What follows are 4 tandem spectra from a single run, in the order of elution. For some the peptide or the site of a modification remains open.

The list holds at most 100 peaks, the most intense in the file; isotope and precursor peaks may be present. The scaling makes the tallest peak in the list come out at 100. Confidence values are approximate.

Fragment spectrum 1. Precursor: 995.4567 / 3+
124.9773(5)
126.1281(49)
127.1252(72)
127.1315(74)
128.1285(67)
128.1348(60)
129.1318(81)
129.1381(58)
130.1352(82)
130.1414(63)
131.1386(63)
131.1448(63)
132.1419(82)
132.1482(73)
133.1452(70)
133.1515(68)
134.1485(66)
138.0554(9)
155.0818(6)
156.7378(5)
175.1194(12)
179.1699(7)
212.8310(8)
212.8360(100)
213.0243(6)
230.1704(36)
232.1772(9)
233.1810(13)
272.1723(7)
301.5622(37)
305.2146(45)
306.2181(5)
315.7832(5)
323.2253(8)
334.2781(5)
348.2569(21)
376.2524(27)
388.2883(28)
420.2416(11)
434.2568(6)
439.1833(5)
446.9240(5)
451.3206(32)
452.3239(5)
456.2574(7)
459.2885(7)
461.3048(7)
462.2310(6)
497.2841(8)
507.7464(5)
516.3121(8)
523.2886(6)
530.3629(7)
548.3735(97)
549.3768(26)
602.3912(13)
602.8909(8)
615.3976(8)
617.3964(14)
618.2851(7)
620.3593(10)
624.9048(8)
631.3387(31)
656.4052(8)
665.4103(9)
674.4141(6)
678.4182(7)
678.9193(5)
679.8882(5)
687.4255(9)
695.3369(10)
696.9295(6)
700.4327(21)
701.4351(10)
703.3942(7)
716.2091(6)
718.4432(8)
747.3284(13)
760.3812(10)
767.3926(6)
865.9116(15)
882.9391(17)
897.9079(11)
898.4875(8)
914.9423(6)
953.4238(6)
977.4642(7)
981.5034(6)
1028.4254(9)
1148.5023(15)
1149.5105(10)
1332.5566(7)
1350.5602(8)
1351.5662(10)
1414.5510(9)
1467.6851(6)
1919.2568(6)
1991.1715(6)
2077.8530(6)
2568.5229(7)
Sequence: (+304.21)-AM(+15.99)GDEESGDSDGS(+79.97)PK(+304.21)TS(+79.97)PK(+304.21) isolated at M+1 (confidence 55%) / (+304.21)-AM(+15.99)GDEES(+79.97)GDSDGSPK(+304.21)TS(+79.97)PK(+304.21) isolated at M+1 (confidence 20%) / (+304.21)-AM(+15.99)GDEESGDS(+79.97)DGSPK(+304.21)TS(+79.97)PK(+304.21) isolated at M+1 (confidence 15%)
The doubt is over which residue is modified.
From protein: Disks large-associated protein 3 (Dlgap3, Q6PFD5) | Precursor neutral mass: 2983.348 Da (M+1 peak)
Annotated peaks for the leading candidate:
548.3735 y2
132.1419 tag reporter
130.1352 tag reporter
129.1318 tag reporter
127.1315 tag reporter
132.1482 tag reporter
127.1252 tag reporter
133.1452 tag reporter
133.1515 tag reporter
128.1285 tag reporter
134.1485 tag reporter
131.1448 tag reporter
131.1386 tag reporter
130.1414 tag reporter
128.1348 tag reporter
129.1381 tag reporter
126.1281 tag reporter
305.2146 cleaved tag
451.3206 y1
631.3387 b4-CH4SO
376.2524 b1
549.3768 y2+i
348.2569 a1
1148.5023 b9-CH4SO
617.3964 y3-H3PO4
760.3812 b5-CH4SO
1149.5105 b9-CH4SO+i
695.3369 b4
1351.5662 b11-CH4SO+i
1414.5510 b11
1350.5602 b11-CH4SO
718.4432 y4-H3PO4
516.3121 b3-CH4SO
530.3629 y2-H2O
459.2885 b2-CH4SO
953.4238 b6
523.2886 b2
452.3239 y1+i
306.2181 cleaved tag+i

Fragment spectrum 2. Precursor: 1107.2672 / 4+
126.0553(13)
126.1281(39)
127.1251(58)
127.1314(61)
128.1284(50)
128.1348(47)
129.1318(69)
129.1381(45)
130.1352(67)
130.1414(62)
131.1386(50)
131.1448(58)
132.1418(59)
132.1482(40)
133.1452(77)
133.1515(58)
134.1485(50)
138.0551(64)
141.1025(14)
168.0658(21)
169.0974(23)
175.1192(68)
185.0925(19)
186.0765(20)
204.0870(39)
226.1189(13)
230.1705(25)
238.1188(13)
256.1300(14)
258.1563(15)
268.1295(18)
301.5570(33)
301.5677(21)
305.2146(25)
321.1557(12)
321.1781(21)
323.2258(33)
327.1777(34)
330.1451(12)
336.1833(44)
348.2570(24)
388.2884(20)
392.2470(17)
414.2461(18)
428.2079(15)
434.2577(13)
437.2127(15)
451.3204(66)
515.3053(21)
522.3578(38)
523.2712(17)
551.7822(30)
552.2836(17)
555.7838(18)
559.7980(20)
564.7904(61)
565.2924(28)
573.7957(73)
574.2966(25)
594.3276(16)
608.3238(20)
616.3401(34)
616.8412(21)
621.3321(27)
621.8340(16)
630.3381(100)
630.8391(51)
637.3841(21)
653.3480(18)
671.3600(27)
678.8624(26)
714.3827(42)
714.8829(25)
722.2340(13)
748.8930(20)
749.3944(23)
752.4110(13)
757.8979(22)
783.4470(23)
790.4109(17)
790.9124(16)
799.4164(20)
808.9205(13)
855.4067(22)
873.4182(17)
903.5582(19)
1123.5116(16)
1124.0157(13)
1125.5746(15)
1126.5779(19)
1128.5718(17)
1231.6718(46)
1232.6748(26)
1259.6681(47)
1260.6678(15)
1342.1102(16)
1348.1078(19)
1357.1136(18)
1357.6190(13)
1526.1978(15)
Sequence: (+304.21)-SRGEHSSTLPASTPSYTSGTSPTSLSSLEEDSDSS(+79.97)PSRR isolated at M+1 (confidence 75%) / (+304.21)-SRGEHSSTLPASTPSYTSGTSPTSLSSLEEDSDS(+79.97)SPSRR isolated at M+1 (confidence 10%)
The doubt is over which residue is modified.
From protein: Protein bassoon (Bsn, O88737) | Precursor neutral mass: 4425.040 Da (M+1 peak)
Annotated peaks for the leading candidate:
630.3381 b9^2
133.1452 tag reporter
573.7957 b8^2
129.1318 tag reporter
175.1192 y1
130.1352 tag reporter
130.1414 tag reporter
127.1314 tag reporter
564.7904 b8-H2O^2
132.1418 tag reporter
131.1448 tag reporter
127.1251 tag reporter
133.1515 tag reporter
630.8391 b9^2+i
128.1284 tag reporter
134.1485 tag reporter
131.1386 tag reporter
128.1348 tag reporter
1259.6681 b9
1231.6718 a9
129.1381 tag reporter
336.1833 y6-H3PO4^2
714.3827 b11^2
132.1482 tag reporter
126.1281 tag reporter
565.2924 b8-H2O^2+i
621.3321 b9-H2O^2
671.3600 y6-H3PO4
678.8624 b10^2
1232.6748 a9+i
574.2966 b8^2+i
714.8829 b11^2+i
305.2146 cleaved tag
749.3944 b12-H2O^2+i
757.8979 b12^2
515.3053 y4
748.8930 b12-H2O^2
799.4164 b13-H2O^2
523.2712 b7^2
392.2470 b1
873.4182 y8-H3PO4
1128.5718 b8-H2O
621.8340 b9-H2O^2+i
437.2127 y8-H3PO4^2
1260.6678 b9+i
258.1563 y4^2
256.1300 internal-PAS
238.1188 internal-PAS-H2O

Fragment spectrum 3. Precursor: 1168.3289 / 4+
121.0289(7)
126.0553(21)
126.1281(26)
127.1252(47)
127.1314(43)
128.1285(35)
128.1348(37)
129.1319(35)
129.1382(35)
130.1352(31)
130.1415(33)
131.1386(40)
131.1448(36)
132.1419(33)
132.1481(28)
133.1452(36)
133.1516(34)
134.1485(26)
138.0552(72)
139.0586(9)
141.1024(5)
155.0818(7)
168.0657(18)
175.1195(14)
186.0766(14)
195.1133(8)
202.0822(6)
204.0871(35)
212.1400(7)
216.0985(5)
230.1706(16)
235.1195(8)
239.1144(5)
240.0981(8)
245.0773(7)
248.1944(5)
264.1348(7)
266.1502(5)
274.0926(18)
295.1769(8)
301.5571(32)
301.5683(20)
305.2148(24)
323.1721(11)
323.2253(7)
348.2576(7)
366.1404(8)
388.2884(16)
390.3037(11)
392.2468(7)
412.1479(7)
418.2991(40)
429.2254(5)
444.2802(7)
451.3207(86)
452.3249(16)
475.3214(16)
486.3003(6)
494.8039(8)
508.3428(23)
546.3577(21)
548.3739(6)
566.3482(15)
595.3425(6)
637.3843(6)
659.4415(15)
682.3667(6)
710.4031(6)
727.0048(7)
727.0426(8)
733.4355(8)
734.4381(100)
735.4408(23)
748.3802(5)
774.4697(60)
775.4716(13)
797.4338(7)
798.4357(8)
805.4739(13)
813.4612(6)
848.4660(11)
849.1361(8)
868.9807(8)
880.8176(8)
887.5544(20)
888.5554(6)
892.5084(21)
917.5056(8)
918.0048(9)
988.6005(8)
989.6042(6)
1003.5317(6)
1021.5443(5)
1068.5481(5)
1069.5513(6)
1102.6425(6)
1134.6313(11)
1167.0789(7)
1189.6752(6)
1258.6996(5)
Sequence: (+304.21)-IGALDLTNSSSSSSPTTTTHS(+79.97)PAAS(+79.97)PPPHTAVLESAPADK(+304.21) isolated at M+1 (confidence 15%) / (+304.21)-IGALDLTNSSSSSS(+79.97)PTTTTHS(+79.97)PAASPPPHTAVLESAPADK(+304.21) isolated at M+1 (confidence 10%) / (+304.21)-IGALDLTNSSSSSS(+79.97)PTTTTHSPAAS(+79.97)PPPHTAVLESAPADK(+304.21) isolated at M+1 (confidence 10%)
The doubt is over which residue is modified.
Precursor neutral mass: 4669.286 Da (M+1 peak)
Annotated peaks for the leading candidate:
734.4381 y4
451.3207 y1
774.4697 b5
127.1252 tag reporter
127.1314 tag reporter
131.1386 tag reporter
418.2991 b1
128.1348 tag reporter
133.1452 tag reporter
131.1448 tag reporter
128.1285 tag reporter
129.1319 tag reporter
129.1382 tag reporter
133.1516 tag reporter
130.1415 tag reporter
132.1419 tag reporter
130.1352 tag reporter
132.1481 tag reporter
126.1281 tag reporter
134.1485 tag reporter
305.2148 cleaved tag
735.4408 y4+i
546.3577 b3
892.5084 y6
887.5544 b6
452.3249 y1+i
475.3214 b2
566.3482 y2
659.4415 b4
775.4716 b5+i
805.4739 y5
390.3037 a1
1134.6313 y8
918.0048 y15^2+i
195.1133 internal-PP
917.5056 y15^2
868.9807 y14^2
988.6005 b7
235.1195 internal-PH
888.5554 b6+i
1189.6752 b9
202.0822 internal-NS
637.3843 y3
1003.5317 y7-H2O
1102.6425 b8
989.6042 b7+i
239.1144 internal-TH
429.2254 internal-PPPH
1021.5443 y7
216.0985 internal-TN
1258.6996 b10-H2O

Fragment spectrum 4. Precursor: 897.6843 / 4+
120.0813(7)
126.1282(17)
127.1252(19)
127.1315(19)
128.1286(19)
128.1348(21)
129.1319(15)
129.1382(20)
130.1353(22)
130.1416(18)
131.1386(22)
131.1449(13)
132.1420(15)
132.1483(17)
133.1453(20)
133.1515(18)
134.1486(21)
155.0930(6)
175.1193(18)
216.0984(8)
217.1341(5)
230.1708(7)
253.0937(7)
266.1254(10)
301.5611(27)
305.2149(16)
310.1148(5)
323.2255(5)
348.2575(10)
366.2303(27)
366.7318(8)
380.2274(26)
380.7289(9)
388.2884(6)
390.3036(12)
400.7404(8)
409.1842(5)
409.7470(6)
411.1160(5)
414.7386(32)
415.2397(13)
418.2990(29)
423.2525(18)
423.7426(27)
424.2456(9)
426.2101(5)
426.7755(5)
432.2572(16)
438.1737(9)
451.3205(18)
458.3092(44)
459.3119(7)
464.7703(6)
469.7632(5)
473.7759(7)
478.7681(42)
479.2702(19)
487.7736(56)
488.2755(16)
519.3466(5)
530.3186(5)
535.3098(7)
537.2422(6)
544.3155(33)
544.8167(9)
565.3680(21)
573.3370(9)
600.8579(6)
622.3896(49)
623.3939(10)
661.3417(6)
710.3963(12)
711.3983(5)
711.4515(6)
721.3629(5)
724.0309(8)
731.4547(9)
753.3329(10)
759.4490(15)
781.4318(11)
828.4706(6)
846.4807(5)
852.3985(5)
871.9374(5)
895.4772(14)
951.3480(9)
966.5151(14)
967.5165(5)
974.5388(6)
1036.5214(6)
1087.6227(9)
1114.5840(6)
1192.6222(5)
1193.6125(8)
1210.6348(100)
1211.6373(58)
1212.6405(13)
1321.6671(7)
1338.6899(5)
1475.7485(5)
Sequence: (+304.21)-LFGHSQLLQS(+79.97)DDDVGDHQPFANAHDVLAR isolated at M+1 (confidence 99%)
Modifications: a TMTpro tag on the N-terminus and phosphorylation on S10 | Cleavages seen: 18 of 28 | From protein: Transmembrane protein 9B (Tmem9b, Q9JJR8) | Precursor neutral mass: 3586.708 Da (M+1 peak) | Residues whose order the peaks leave open: Q9-D16, P19-F20, V26-A28
Annotated peaks:
1210.6348 y11
1211.6373 y11+i
487.7736 b6^2
622.3896 b3
458.3092 y4
478.7681 b6-H2O^2
544.3155 b7^2
414.7386 b5-H2O^2
418.2990 b1
423.7426 b5^2
380.2274 b4^2
130.1353 tag reporter
131.1386 tag reporter
134.1486 tag reporter
565.3680 b2
128.1348 tag reporter
129.1382 tag reporter
133.1453 tag reporter
479.2702 b6-H2O^2+i
127.1252 tag reporter
127.1315 tag reporter
128.1286 tag reporter
133.1515 tag reporter
175.1193 y1
130.1416 tag reporter
126.1282 tag reporter
132.1483 tag reporter
305.2149 cleaved tag
488.2755 b6^2+i
759.4490 b4
129.1319 tag reporter
132.1420 tag reporter
895.4772 y8
966.5151 y9
1212.6405 y11+2i
131.1449 tag reporter
415.2397 b5-H2O^2+i
710.3963 y6
390.3036 a1
781.4318 y7
623.3939 b3+i
266.1254 internal-HQ
573.3370 y5
438.1737 internal-GDHQ
380.7289 b4^2+i
424.2456 b5^2+i
731.4547 a4
544.8167 b7^2+i
1087.6227 b7
1193.6125 y11-NH3
216.0984 internal-SQ
459.3119 y4+i
120.0813 immonium F
1321.6671 y12-NH3
535.3098 b7-H2O^2
253.0937 internal-DH
974.5388 b6
600.8579 b8^2
661.3417 y12-NH3^2
828.4706 b5-H2O
846.4807 b5
711.3983 y6+i
1475.7485 y13
409.1842 internal-VGDH
967.5165 y9+i
310.1148 internal-GDH
1338.6899 y12
1192.6222 y11-H2O
871.9374 b13-H3PO4^2

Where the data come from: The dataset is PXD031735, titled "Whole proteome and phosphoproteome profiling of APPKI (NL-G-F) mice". The material is from Mus musculus. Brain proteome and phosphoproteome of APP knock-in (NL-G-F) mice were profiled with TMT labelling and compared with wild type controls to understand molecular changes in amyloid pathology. The peptides result from digestion with trypsin. How were the spectra acquired? On Q Exactive HF, using HCD.